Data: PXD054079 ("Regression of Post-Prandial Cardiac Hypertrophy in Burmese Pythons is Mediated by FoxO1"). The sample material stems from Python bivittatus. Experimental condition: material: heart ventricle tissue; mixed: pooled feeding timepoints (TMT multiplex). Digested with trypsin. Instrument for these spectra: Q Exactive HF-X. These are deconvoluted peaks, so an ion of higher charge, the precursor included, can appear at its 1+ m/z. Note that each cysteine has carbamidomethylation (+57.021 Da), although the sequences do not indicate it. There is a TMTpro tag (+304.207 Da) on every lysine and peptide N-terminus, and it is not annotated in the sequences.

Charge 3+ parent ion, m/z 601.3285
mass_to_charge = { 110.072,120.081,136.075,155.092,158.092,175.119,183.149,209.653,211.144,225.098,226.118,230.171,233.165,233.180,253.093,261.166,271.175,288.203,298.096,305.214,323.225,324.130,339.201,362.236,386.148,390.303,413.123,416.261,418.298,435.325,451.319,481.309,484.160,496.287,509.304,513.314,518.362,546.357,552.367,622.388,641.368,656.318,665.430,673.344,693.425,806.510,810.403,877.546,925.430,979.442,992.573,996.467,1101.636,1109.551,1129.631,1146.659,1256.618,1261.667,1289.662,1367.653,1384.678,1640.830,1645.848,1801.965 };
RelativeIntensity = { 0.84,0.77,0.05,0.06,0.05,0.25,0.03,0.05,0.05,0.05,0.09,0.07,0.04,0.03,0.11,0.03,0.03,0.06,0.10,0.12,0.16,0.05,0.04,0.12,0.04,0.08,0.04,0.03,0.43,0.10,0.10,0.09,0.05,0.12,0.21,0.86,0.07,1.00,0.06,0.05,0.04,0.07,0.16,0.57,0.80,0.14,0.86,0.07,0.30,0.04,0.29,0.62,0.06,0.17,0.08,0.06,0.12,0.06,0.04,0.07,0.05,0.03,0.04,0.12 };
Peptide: LQFIADHCPQLR (very strong)
Mods: only the fixed ones
Formula: C74[13C]7H129N21[15N]2O21S
Error: +0.4 ppm
Explained intensity: 87%
Cleavages seen: 11 of 11
Protein match: COP9 signalosome complex subunit 1 (GPS1, A0A9F2WA70)
Residues the ladder does not order: none
Peak assignments:
110.07  Imm-H
120.08  Imm-F
158.09  y1-NH3
175.12  y1
225.10  internal DH-CO
226.12  internal PQ
253.09  internal DH
271.18  y2-NH3
288.20  y2
298.10  internal HC
305.21  cleaved tag
324.13  internal ADH
339.20  internal PQL
386.15  internal CPQ
390.30  a1
413.12  internal DHC
416.26  y3
418.30  b1
484.16  internal ADHC
496.29  y4-NH3
513.31  y4
518.36  a2
546.36  b2
656.32  y5-NH3
665.43  a3
673.34  y5
693.43  b3
806.51  b4
810.40  y6
877.55  b5
925.43  y7
979.44  y8-NH3
992.57  b6
996.47  y8
1101.64  a7
1109.55  y9
1129.63  b7
1256.62  y10
1261.67  a8
1289.66  b8
1367.65  y11-NH3
1384.68  y11
1801.97  parent